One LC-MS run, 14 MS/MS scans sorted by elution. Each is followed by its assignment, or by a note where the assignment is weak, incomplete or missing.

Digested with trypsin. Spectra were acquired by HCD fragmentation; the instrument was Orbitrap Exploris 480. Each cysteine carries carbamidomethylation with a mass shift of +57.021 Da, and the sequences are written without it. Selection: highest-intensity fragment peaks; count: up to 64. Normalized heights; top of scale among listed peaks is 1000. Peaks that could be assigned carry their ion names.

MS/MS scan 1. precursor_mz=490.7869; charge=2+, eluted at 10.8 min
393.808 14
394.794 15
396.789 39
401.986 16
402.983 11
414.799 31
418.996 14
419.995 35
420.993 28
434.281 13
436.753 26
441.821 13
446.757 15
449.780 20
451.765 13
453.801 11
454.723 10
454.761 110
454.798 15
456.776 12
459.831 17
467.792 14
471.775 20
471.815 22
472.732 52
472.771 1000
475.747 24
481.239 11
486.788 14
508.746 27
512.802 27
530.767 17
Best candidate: no reliable match

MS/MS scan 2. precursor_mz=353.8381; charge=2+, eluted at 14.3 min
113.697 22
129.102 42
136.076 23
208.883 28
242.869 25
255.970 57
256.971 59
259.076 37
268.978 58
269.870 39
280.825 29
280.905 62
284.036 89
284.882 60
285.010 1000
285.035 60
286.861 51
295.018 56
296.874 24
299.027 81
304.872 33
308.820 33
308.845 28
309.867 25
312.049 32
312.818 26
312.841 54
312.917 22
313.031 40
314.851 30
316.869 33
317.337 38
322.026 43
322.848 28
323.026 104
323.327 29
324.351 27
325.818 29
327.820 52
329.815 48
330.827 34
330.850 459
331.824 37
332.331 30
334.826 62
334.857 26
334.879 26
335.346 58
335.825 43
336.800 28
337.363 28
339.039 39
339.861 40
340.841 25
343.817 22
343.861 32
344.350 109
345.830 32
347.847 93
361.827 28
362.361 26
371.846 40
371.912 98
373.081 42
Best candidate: none found

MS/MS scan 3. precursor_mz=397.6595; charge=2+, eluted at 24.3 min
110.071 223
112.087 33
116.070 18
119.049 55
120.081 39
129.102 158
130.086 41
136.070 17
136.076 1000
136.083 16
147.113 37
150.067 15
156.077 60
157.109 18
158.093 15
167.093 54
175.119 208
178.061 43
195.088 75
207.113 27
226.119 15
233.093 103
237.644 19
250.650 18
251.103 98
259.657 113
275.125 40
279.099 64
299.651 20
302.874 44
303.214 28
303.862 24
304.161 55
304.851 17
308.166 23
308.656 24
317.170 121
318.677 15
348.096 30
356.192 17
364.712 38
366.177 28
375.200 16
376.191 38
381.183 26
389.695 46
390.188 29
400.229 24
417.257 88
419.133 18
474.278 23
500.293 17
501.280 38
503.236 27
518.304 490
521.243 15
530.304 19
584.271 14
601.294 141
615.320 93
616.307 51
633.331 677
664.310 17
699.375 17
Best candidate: unassigned

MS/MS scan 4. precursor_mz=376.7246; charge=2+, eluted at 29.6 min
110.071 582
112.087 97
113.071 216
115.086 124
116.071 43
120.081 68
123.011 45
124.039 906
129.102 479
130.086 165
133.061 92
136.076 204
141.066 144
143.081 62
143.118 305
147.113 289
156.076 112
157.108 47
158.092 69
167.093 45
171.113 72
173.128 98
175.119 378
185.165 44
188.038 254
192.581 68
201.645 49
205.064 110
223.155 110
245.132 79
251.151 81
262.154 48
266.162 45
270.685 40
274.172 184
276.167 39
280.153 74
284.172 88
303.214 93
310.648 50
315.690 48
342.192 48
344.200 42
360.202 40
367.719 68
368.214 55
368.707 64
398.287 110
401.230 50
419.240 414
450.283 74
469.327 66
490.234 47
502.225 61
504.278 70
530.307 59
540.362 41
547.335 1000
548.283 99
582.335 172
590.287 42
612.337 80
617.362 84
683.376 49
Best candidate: no reliable match

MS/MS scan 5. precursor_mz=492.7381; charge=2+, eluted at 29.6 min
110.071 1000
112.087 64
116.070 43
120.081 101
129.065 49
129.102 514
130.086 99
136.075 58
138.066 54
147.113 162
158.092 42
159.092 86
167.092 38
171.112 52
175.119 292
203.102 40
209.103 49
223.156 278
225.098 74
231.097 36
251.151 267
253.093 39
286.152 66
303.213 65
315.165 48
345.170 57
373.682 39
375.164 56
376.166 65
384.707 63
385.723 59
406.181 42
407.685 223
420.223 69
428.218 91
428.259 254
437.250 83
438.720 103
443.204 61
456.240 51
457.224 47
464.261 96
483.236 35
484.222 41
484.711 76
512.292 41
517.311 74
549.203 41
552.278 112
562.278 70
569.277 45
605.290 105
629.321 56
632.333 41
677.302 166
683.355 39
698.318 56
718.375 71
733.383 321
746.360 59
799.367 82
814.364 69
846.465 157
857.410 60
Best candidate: no confident match

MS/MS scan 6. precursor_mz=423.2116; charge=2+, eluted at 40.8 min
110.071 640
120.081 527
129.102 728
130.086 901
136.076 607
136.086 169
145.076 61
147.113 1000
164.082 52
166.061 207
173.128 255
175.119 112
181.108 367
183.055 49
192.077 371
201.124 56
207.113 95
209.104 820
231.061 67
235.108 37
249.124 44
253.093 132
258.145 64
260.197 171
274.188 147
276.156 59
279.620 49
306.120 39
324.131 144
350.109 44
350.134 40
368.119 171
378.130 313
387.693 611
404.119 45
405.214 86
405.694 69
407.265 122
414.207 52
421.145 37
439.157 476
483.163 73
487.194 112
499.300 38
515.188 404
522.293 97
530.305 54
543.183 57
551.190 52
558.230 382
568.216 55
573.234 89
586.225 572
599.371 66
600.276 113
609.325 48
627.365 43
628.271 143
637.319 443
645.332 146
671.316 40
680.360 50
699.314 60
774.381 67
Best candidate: unknown

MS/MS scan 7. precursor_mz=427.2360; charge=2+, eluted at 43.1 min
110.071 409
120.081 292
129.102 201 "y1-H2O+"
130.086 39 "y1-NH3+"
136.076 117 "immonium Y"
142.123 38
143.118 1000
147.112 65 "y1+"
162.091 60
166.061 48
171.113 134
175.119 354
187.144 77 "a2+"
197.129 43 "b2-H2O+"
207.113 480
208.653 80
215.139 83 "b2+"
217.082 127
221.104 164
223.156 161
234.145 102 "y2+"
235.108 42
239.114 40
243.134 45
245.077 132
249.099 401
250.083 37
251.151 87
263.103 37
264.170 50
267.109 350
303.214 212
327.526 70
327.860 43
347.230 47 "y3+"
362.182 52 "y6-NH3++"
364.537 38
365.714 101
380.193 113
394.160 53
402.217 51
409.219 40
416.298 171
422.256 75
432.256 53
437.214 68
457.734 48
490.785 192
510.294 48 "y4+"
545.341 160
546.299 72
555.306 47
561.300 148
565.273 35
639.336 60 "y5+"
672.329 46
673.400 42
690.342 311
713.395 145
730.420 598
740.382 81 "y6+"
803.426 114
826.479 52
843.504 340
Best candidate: LTEYISK
Confidence: 90%
Close rivals: none
Molecular formula: C39H64N8O13 | Calculated mass: 852.4593 Da | Precursor error: -2.1 ppm | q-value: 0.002 | Order not shown by the fragments: none
Likely co-fragmented peptide: GIEHIGQELKR, charge 3, m/z 427.24; its peaks: 171.113 b2+, 175.119 y1+, 303.214 y2+, 416.298 y3+, 437.214 b4+, 545.341 y4+, 673.400 y5+, 730.420 y6+, 843.504 y7+

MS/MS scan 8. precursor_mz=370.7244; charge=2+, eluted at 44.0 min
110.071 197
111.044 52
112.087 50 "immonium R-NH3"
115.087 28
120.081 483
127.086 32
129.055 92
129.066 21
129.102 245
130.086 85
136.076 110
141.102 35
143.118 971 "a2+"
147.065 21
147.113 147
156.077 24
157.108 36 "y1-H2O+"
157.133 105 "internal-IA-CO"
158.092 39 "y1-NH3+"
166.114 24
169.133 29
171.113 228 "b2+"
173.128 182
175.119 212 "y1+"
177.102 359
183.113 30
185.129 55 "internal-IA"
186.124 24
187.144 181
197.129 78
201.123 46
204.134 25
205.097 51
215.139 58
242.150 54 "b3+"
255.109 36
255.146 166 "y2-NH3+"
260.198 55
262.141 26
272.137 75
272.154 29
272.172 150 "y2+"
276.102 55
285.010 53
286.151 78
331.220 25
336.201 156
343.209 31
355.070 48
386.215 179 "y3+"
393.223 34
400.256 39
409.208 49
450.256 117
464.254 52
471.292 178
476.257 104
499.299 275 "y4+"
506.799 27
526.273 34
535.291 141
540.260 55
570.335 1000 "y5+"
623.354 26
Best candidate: GIAINPR
Confidence: 70%
Close rivals: none

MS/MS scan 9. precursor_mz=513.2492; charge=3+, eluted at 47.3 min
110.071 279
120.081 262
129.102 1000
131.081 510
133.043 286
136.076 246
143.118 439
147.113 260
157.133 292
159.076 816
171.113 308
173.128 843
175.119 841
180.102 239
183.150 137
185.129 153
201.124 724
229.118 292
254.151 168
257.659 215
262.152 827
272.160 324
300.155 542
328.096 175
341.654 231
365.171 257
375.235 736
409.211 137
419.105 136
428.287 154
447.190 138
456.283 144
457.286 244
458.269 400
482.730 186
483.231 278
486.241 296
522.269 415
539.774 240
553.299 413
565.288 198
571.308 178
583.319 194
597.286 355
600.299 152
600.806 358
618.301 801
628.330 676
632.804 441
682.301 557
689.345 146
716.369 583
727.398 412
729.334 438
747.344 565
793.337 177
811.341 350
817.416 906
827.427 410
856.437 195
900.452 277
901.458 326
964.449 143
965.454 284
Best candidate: not identified
Some peaks fit a peptide that may have been co-isolated: TGLADLM[Oxidation]TSDGPGKR, charge 3, m/z 512.26; its peaks: 159.076 b2+, 175.119 y1+, 272.160 b3+, 457.286 y4+, 571.308 b6+, 716.369 y7+, 817.416 y8+, 964.449 y9+

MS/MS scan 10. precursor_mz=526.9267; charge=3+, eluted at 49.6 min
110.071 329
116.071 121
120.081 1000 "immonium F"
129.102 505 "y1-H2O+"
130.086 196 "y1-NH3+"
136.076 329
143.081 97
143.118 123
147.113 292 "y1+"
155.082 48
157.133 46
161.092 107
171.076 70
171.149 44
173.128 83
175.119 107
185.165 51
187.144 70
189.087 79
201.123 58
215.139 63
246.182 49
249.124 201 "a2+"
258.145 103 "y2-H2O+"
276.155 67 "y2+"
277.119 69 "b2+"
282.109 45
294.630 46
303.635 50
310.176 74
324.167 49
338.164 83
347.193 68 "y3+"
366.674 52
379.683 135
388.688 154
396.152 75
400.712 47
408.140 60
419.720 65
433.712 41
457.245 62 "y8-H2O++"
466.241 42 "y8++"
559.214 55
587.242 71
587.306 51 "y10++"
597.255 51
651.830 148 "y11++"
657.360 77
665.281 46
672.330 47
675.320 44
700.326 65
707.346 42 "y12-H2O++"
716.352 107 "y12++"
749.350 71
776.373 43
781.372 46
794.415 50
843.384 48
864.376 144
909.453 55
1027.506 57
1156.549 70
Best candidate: FEEELDRAEIAEK
Confidence: 99%
Close rivals: none
Molecular formula: C68H107N17O26 | Calculated mass: 1577.7573 Da | Precursor error: +0.6 ppm | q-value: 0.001 | Order not shown by the fragments: E4-L5, D6-I10

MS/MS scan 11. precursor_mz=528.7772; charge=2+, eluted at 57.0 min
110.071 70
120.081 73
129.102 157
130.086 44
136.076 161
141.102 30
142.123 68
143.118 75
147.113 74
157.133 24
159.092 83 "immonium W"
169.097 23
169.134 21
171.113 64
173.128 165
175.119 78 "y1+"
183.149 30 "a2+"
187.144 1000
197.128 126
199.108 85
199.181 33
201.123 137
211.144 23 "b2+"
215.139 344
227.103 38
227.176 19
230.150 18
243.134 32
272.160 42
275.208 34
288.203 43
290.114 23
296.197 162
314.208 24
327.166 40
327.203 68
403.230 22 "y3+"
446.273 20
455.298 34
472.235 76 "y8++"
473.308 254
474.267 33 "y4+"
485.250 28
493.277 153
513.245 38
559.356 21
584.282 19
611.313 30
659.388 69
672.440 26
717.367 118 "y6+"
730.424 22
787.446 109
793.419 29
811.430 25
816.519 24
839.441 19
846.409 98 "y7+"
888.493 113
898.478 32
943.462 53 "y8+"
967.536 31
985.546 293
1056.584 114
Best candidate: IPEGWALDR
Confidence: 90%
Close rivals: none
Molecular formula: C48H73N13O14 | Calculated mass: 1055.5400 Da | Precursor error: -0.1 ppm | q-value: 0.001 | Order not shown by the fragments: G4-W5, L7-D8
Likely co-fragmented peptide: TIITVAPTGAWPTKK, charge 3, m/z 528.64; its peaks: 147.113 y1+, 215.139 b2+, 275.208 y2+, 473.308 y4+, 659.388 y5+, 730.424 y6+, 787.446 y7+, 888.493 y8+, 985.546 y9+, 1056.584 y10+

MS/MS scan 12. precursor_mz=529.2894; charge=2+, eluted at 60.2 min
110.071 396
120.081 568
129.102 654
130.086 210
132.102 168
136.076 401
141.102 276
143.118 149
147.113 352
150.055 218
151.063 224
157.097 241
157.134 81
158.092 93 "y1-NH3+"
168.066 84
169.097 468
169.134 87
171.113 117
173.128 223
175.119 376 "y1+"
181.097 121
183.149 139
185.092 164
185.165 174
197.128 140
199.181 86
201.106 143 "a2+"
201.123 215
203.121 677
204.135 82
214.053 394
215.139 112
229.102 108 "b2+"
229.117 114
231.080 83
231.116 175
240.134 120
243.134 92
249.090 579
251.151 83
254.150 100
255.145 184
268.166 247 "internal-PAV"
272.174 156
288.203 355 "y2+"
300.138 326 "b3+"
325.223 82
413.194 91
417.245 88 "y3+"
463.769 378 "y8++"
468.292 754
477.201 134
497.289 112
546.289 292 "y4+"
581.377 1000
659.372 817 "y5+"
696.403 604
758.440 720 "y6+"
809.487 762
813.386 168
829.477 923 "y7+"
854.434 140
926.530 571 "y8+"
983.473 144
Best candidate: MPAVIEELR
Confidence: 99%
Close rivals: none
Molecular formula: C46H80N12O14S | Calculated mass: 1056.5638 Da | Precursor error: +0.5 ppm | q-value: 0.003 | Order not shown by the fragments: none

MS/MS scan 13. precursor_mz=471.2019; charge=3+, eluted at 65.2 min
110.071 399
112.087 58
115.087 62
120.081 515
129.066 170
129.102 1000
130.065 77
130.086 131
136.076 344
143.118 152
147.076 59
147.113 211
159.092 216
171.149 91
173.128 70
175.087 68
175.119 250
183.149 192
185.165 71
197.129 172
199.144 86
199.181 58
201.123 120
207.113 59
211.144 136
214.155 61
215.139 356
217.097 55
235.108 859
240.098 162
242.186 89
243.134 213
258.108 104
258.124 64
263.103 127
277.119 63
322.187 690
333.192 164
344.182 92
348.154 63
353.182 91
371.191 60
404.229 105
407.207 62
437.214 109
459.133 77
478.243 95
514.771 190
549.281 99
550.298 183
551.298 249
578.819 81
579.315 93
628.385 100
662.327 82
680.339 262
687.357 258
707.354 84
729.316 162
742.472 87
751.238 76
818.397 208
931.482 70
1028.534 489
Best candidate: no peptide assigned

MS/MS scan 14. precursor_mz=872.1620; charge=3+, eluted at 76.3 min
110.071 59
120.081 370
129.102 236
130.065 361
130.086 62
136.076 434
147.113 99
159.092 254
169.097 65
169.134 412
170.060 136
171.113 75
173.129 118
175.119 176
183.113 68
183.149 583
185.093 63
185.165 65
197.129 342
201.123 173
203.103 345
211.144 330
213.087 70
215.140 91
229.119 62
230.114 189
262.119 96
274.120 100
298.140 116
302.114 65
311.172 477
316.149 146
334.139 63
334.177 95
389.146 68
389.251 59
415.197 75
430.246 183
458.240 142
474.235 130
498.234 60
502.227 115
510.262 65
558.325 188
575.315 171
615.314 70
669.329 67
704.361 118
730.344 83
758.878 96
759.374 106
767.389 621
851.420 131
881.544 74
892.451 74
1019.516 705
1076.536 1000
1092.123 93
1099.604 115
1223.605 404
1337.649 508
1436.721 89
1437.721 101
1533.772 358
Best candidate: unidentified